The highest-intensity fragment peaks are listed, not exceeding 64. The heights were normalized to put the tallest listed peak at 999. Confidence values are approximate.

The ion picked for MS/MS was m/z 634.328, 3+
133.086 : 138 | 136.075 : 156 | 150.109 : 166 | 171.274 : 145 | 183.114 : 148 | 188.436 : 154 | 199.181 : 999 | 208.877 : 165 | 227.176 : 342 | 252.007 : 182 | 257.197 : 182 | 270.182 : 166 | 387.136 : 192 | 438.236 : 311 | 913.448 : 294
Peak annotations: imm Y 136.075; a2 199.181; b2 227.176; int(LVG) 270.182; y3 438.236; y7 913.448
Likeliest peptide: ILVGEDITFTC(+57.02)TIYQK
Certainty: low, 60%
Measured neutral mass: 1899.962 Da

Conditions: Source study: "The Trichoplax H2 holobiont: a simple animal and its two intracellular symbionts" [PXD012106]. Species of origin: Trichoplax sp. H2. Recorded for this sample: material: whole animals. Protease for the digest: trypsin. MS instrument: Q Exactive | fragmentation: HCD.